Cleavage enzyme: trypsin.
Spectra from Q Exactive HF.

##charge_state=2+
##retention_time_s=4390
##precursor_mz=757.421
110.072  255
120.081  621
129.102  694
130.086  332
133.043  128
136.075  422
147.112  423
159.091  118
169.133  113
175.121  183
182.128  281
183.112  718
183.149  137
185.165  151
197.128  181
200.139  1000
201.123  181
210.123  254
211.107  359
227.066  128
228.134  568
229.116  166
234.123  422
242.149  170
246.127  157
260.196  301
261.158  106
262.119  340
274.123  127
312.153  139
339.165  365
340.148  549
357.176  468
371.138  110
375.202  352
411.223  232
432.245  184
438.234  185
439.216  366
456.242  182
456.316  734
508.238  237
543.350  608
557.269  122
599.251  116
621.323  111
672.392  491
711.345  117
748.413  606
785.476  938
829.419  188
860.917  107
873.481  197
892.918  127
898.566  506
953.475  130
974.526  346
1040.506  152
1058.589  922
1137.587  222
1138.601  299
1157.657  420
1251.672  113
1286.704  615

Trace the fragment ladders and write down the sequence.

The neutral mass of the precursor (m/z 757.421, 2+) is 1512.827 Da.

y ladder, read from the C-terminal end, beginning with water plus a proton (19.018):
y1 147.112: +128.094 = K
y2 260.196: +113.084 = L/I
y4 456.316: +196.120 = a gap that may be P + V (this step gives no order)
y5 543.350: +87.034 = S
y6 672.392: +129.042 = E
y7 785.476: +113.084 = L/I
y8 898.566: +113.090 = L/I
y9 1058.589: +160.023 = C(+57.02)
y10 1157.657: +99.068 = V
y11 1286.704: +129.047 = E
Interval from the last y ion to the full peptide (MH+): 227.13 = a gap that may be A + R, or L/I + N, or Q + V (this step gives no order)

The b series goes from the N-terminus, and its starting value is a proton (1.007):
b2 228.134: +227.127 = a gap that may be A + R, or L/I + N, or Q + V (this step gives no order)
b3 357.176: +129.042 = E
b4 456.242: +99.066 = V

These singly charged ions give only part of the sequence: (227.127 Da)EVC[+57.0215]LLES(196.120 Da)LK. Each L may be isoleucine.

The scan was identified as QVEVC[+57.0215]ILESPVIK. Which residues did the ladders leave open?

QV weighs 227.127, for the gap of 227.127.
PV weighs 196.121, for the gap of 196.120.
The whole peptide comes to 1512.822 Da, against 1512.827 measured.

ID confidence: very strong, 99%
Peaks accounted for:
- 147.112: y1
- 260.196: y2
- 456.316: y4
- 543.350: y5
- 672.392: y6
- 785.476: y7
- 898.566: y8
- 1058.589: y9
- 1157.657: y10
- 1286.704: y11
- 228.134: b2
- 357.176: b3
- 456.242: b4
- 129.102: y1-H2O
- 130.086: y1-NH3
- 210.123: b2-H2O
- 211.107: b2-NH3
- 339.165: b3-H2O
- 340.148: b3-NH3
- 438.234: b4-H2O
- 439.216: b4-NH3
- 599.251: b5-NH3
- 711.345: b6-H2O
- 953.475: b8-H2O
- 1040.506: b9-H2O
- 200.139: a2
- 748.413: parent-H2O++
- 169.133: int. PV-CO
- 197.128: int. PV
- 201.123: int. VE-CO
- 229.116: int. VE
- 246.127: int. C[+57.0215]I-CO
- 274.123: int. C[+57.0215]I
- 133.043: immonium C(cam)